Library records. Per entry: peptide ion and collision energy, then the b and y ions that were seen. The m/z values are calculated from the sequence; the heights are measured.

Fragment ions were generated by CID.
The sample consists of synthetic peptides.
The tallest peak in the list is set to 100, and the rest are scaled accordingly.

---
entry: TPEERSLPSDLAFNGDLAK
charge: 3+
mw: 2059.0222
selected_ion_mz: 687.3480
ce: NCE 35
masses: [328.150,331.234,382.701,407.209,418.219,446.261,455.735,457.193,474.761,499.251,503.282,532.275,556.765,613.294,617.325,624.317,648.825,700.326,722.359,764.394,779.381,802.426,807.892,813.410,835.431,865.405,866.947,921.947,931.468,948.515,957.466,979.995,997.495,1063.542,1112.522,1150.574,1225.606,1247.627,1296.643]
heights: [1,4,3,9,2,3,3,2,4,3,16,1,29,56,36,56,44,3,14,100,11,3,2,41,73,9,6,7,16,19,9,3,4,4,9,3,3,7,2]
annotation: ["b3+","y3+","y7++","b7++","y8++","y4+","b8++","b4+","y9++","b9++","y5+","y10++","b10++","b5+","y6+","y12++","b12++","b6+","b13++","y7+","b14++","y15++","b15++","b7+","y8+","b16++","y16++","b17++","y17++","y9+","b18++","y18++","b9+","y10+","b10+","y11+","b11+","y12+","b12+"]

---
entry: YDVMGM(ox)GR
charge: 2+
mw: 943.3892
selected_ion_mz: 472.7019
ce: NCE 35
masses: [175.119,232.140,279.098,333.657,378.166,379.176,436.197,509.206,566.228,567.238,666.306,713.263,770.285,781.333]
heights: [1,6,60,24,63,14,93,19,2,100,94,4,1,10]
annotation: ["y1+","y2+","b2+","y6++","b3+","y3+","y4+","b4+","b5+","y5+","y6+","b6+","b7+","y7+"]

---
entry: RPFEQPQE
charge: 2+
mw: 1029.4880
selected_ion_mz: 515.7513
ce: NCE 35
masses: [148.060,254.161,276.119,329.669,373.172,378.195,401.230,442.225,501.230,530.272,630.273,658.331,755.383,777.341,883.442]
heights: [2,14,3,2,57,7,5,31,7,14,2,100,10,27,36]
annotation: ["y1+","b2+","y2+","b5++","y3+","b6++","b3+","b7++","y4+","b4+","y5+","b5+","b6+","y6+","b7+"]

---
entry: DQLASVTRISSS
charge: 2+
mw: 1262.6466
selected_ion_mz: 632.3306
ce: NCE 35
masses: [193.082,244.093,280.114,357.177,375.211,393.198,418.727,428.214,436.235,492.777,510.788,515.246,536.293,549.299,574.817,579.809,614.314,650.347,715.362,749.415,836.447,871.463,907.484,984.547,1020.568,1071.579]
heights: [8,37,14,34,4,17,2,26,13,19,4,13,48,24,5,40,98,51,13,20,59,61,39,100,20,60]
annotation: ["y2+","b2+","y3+","b3+","y7++","y4+","y8++","b4+","b8++","b9++","y10++","b5+","b10++","y5+","y11++","b11++","b6+","y6+","b7+","y7+","y8+","b8+","y9+","b9+","y10+","b10+"]

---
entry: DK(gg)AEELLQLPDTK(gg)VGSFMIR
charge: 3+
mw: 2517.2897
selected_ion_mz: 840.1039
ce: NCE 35
masses: [288.203,355.686,358.172,419.243,429.209,457.235,521.264,526.289,558.252,566.312,576.813,577.806,634.327,653.344,682.853,687.294,710.365,734.370,739.395,800.378,803.424,809.434,855.439,859.967,904.973,913.463,916.509,933.484,977.000,981.030,1041.521,1045.551,1050.534,1051.572,1081.070,1116.054,1152.619,1154.605,1172.596,1267.646,1364.699,1366.685,1477.783,1605.842]
heights: [1,2,5,3,5,1,2,2,4,4,8,4,2,6,100,4,33,3,42,11,9,24,3,7,3,12,11,2,2,11,16,8,1,4,18,1,3,25,4,2,24,7,3,1]
annotation: ["y2+","y6++","b2+","y3+","b3+","b7++","b8++","y8++","b4+","y4+","y9++","b9++","y10++","y5+","y11++","b5+","y6+","b12++","y12++","b6+","y13++","y7+","b13++","y14++","b14++","b7+","y15++","b15++","b16++","y16++","b8+","y17++","b17++","y8+","y18++","b18++","y9+","b9+","b19++","y10+","y11+","b11+","y12+","y13+"]

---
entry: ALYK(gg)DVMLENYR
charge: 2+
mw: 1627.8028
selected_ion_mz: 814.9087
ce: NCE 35
masses: [338.182,348.192,402.716,452.225,462.734,468.236,581.268,589.300,590.330,641.316,646.321,694.352,705.357,722.848,727.853,779.390,804.425,825.392,924.461,935.466,1039.488,1048.550,1177.592,1281.626,1291.635,1444.689,1454.698]
heights: [9,2,2,28,1,1,47,4,19,17,2,46,14,100,7,16,21,49,32,26,65,28,17,10,5,5,4]
annotation: ["y2+","b3+","b6++","y3+","y7++","b7++","y4+","b9++","b4+","y9++","b10++","y5+","b5+","y10++","b11++","y11++","b6+","y6+","y7+","b7+","y8+","b8+","b9+","y9+","b10+","y10+","b11+"]

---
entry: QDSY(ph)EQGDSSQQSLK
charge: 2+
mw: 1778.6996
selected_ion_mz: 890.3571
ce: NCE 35
masses: [331.125,347.229,475.233,475.287,539.262,574.154,603.346,690.378,703.197,725.298,768.814,777.410,826.328,831.256,949.458,1003.304,1077.517,1090.336,1206.560,1305.427,1433.485,1449.589,1536.621,1633.601]
heights: [2,18,4,18,27,4,9,33,13,3,16,64,28,5,100,15,42,1,21,5,5,2,2,2]
annotation: ["b3+","y3+","y9++","y4+","y10++","b4+","y5+","y6+","b5+","y12++","y13++","y7+","y14++","b6+","y9+","b8+","y10+","b9+","y11+","b11+","b12+","y12+","y13+","b14+"]

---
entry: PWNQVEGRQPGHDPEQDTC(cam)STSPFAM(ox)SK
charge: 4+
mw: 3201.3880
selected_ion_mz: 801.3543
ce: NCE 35
masses: [284.139,348.673,381.180,392.189,398.182,442.713,452.217,486.229,526.241,548.270,566.244,576.601,599.286,616.768,619.287,625.309,651.937,657.630,670.944,674.281,691.312,693.837,696.339,703.295,744.656,745.981,751.350,754.352,783.371,807.349,817.022,836.360,851.358,860.036,864.398,868.710,884.418,893.059,908.872,928.427,935.745,941.412,967.474,971.450,973.759,977.401,985.941,990.424,1005.912,1019.435,1036.464,1054.438,1095.533,1116.480,1118.468,1131.481,1159.996,1192.586,1210.520,1232.529,1254.036]
heights: [2,14,3,4,2,1,4,2,2,8,8,2,7,4,7,1,1,21,2,1,62,6,100,3,56,4,27,4,43,4,3,27,5,1,9,2,22,2,3,12,6,10,2,28,7,3,29,15,2,4,32,1,6,20,1,11,11,1,6,2,14]
annotation: ["b2+","y6++","y3+","y7++","b3+","y8++","y4+","y9++","b4+","b9++","y10++","b15+++","y5+","y11++","b16+++","b5+","y17+++","b17+++","y18+++","y12++","b18+++","b12++","y6+","y19+++","b19+++","y20+++","b13++","b6+","y7+","b21+++","y22+++","b22+++","y15++","y23+++","b15++","b23+++","y8+","y24+++","y16++","b16++","y25+++","b25+++","b8+","y9+","y26+++","y17++","b17++","b26+++","y18++","b27+++","b18++","y19++","b9+","b19++","y20++","y10+","b20++","b10+","b21++","y11+","b22++"]

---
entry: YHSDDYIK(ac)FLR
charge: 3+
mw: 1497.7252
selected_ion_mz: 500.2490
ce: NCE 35
masses: [175.119,218.139,288.203,301.130,303.192,309.611,359.734,388.162,391.143,435.271,441.266,447.685,532.738,599.809,605.377,606.272,618.215,662.814,718.461,781.279,894.363,1064.468,1211.537]
heights: [15,3,13,1,29,1,24,1,7,78,8,56,73,18,100,42,3,38,11,58,14,1,2]
annotation: ["y1+","y3++","y2+","b2+","y4++","b5++","y5++","b3+","b6++","y3+","y6++","b7++","b8++","y9++","y4+","b9++","b5+","b10++","y5+","b6+","b7+","b8+","b9+"]

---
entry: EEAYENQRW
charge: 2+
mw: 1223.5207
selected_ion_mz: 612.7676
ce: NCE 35
masses: [205.097,259.092,330.130,361.198,448.206,483.725,489.257,493.193,510.723,548.246,603.300,732.342,736.278,864.337,895.406,966.443,1020.438]
heights: [11,4,6,22,23,18,18,7,9,3,100,64,1,2,22,17,11]
annotation: ["y1+","b2+","b3+","y2+","y6++","y7++","y3+","b4+","b8++","y8++","y4+","y5+","b6+","b7+","y6+","y7+","b8+"]

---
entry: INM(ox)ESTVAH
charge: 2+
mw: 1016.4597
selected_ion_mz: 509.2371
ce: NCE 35
masses: [156.077,227.114,228.134,326.182,375.170,427.230,452.695,504.212,514.262,591.244,643.305,692.292,790.340,791.360,862.398,904.383]
heights: [10,8,20,10,12,18,100,1,9,3,42,1,70,27,5,15]
annotation: ["y1+","y2+","b2+","y3+","b3+","y4+","y8++","b4+","y5+","b5+","y6+","b6+","y7+","b7+","b8+","y8+"]

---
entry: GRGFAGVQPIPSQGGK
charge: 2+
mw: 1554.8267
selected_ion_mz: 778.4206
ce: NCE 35
masses: [261.156,389.214,476.246,489.257,546.278,573.299,645.347,648.346,671.859,676.857,686.383,705.368,749.910,773.405,783.436,870.458,911.495,983.542,1067.584,1080.595,1138.621,1167.627,1295.686,1342.711,1352.707,1409.728]
heights: [4,2,4,3,2,85,15,1,1,1,3,3,1,11,8,2,2,100,4,2,2,4,7,3,3,2]
annotation: ["y3+","y4+","y5+","b5+","b6+","y6+","b7+","b13++","y14++","b14++","y7+","b15++","y15++","b8+","y8+","b9+","y9+","b10+","y11+","b11+","y12+","b12+","b13+","y14+","b14+","b15+"]

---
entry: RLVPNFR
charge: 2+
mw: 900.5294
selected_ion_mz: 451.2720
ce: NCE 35
masses: [175.119,233.660,267.145,270.192,290.682,316.679,322.187,364.216,369.261,373.221,436.230,466.314,533.283,580.357,632.352,727.425,745.436]
heights: [61,3,2,10,2,2,20,4,100,2,32,3,60,52,45,40,75]
annotation: ["y1+","b4++","y4++","b2+","b5++","y5++","y2+","b6++","b3+","y6++","y3+","b4+","y4+","b5+","y5+","b6+","y6+"]